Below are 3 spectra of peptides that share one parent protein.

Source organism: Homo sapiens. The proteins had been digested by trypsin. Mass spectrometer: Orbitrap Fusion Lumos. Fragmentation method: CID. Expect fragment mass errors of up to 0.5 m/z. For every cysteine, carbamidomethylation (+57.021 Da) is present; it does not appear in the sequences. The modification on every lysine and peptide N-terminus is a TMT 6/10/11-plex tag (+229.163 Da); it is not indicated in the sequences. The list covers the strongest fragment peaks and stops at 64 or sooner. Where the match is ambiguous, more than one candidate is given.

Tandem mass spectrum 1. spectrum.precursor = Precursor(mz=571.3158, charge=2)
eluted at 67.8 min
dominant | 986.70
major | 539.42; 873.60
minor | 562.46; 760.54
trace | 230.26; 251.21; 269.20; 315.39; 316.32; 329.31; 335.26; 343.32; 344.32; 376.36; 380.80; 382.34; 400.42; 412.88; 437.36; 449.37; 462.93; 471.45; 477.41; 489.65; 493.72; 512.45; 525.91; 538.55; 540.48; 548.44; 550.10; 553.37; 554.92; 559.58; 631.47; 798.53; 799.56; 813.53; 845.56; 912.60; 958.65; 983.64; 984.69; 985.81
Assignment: VAACELLH
How sure: near certain
Assignments: 251.21 (y2-H2O), 269.20 (y2), 329.31 (b1), 400.42 (b2), 471.45 (b3), 562.46 (precursor-H2O++), 631.47 (b4), 760.54 (b5), 813.53 (y7), 873.60 (b6), 958.65 (a7), 986.70 (b7)

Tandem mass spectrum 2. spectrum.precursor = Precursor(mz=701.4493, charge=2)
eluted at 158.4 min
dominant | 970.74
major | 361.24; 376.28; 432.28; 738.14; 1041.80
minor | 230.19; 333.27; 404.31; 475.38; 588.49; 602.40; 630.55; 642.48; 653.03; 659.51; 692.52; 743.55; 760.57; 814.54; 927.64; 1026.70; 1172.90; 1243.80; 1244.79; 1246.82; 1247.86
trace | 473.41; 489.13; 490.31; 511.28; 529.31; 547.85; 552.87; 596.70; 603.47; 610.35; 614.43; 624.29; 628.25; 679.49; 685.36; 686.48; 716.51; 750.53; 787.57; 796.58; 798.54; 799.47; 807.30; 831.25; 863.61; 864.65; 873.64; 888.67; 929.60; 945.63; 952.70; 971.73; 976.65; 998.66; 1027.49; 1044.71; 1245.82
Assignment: MAPLTALVK
How sure: near certain
Assignments: 333.27 (a1), 361.24 (b1), 376.28 (y1), 404.31 (a2), 432.28 (b2), 475.38 (y2), 511.28 (b3-H2O), 529.31 (b3), 588.49 (y3), 614.43 (a4), 642.48 (b4), 659.51 (y4), 692.52 (precursor-H2O++), 743.55 (b5 or y5-NH3), 760.57 (y5), 796.58 (b6-H2O), 814.54 (b6), 873.64 (y6), 927.64 (b7), 952.70 (y7-H2O), 970.74 (y7), 971.73 (y7 M+1), 998.66 (a8), 1026.70 (b8), 1041.80 (y8)

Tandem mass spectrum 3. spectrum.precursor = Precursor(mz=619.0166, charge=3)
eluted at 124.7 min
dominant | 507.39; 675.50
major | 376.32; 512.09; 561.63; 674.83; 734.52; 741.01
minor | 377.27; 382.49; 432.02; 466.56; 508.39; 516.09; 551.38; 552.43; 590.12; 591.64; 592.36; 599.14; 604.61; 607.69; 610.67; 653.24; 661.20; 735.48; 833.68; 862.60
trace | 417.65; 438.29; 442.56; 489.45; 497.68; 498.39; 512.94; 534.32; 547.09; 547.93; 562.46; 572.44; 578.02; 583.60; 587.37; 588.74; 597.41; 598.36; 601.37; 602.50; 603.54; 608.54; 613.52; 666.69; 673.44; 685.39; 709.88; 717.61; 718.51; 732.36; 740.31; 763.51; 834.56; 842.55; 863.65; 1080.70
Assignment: AHLPDVCVNLMK
How sure: near certain
Assignments: 376.32 (y1), 377.27 (y1 M+1), 382.49 (b5++), 432.02 (b6++), 438.29 (b2), 497.68 (y6++), 507.39 (y2), 508.39 (y2 M+1), 512.09 (b7++), 547.09 (y7++), 551.38 (b3), 561.63 (b8++), 604.61 (y8++), 653.24 (y9++), 674.83 (b10++), 734.52 (y4), 763.51 (b5), 833.68 (y5), 834.56 (y5 M+1), 862.60 (b6)

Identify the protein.
DNA-dependent protein kinase catalytic subunit (PRKDC, P78527).